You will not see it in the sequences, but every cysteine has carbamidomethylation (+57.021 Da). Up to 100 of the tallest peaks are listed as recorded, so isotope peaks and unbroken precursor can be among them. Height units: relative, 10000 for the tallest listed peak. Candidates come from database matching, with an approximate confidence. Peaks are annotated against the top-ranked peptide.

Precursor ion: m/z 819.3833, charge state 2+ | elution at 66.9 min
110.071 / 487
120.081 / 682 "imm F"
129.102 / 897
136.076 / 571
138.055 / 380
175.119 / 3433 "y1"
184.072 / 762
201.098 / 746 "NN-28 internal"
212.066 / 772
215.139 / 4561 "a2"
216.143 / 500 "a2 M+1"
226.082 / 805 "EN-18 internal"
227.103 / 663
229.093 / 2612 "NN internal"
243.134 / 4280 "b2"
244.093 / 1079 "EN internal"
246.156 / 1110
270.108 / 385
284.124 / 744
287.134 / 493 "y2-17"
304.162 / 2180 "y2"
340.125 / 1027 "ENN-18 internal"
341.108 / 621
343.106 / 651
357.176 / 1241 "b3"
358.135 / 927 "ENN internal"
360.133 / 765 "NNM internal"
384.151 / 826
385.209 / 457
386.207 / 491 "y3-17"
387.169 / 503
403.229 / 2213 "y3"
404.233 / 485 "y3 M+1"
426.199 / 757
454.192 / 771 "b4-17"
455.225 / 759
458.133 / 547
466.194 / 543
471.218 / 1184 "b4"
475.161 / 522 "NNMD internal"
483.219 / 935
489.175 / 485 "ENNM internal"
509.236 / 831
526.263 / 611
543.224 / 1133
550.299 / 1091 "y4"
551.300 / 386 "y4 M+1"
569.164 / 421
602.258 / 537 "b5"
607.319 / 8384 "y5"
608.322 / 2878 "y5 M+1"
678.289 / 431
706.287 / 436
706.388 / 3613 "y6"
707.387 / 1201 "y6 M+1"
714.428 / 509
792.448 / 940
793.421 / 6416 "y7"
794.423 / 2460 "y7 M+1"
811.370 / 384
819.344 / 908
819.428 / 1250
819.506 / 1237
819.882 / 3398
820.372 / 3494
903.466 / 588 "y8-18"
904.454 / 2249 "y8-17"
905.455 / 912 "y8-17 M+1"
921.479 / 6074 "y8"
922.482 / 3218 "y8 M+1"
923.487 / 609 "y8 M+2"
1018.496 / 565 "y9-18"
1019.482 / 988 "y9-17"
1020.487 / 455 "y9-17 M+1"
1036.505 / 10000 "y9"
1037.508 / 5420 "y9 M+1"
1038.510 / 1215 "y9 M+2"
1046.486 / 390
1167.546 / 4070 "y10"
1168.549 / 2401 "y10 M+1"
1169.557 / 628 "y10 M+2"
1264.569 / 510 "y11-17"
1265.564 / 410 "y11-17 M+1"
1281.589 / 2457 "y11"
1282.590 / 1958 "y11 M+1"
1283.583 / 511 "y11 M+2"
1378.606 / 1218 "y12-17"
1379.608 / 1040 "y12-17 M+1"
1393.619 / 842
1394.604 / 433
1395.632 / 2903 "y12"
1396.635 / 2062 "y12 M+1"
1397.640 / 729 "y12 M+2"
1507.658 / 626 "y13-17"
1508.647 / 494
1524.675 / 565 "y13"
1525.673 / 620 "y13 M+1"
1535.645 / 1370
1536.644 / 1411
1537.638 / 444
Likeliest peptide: IENNMDQSVGFVER
Confidence: 0.99
Chemical formula: C68H108N20O25S; Precursor error: +0.3 ppm; Explained intensity: 77%; Protein's organism: Bos taurus; Measured neutral mass: 1636.752 Da

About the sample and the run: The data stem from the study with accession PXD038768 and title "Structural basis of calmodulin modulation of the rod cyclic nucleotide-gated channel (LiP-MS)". The sample originates from Bos taurus. Conditions of this sample: material: rod outer segment membranes. Enzymatic digestion was performed using trypsin. Fragment spectra were generated by HCD and measured on Orbitrap Exploris 480.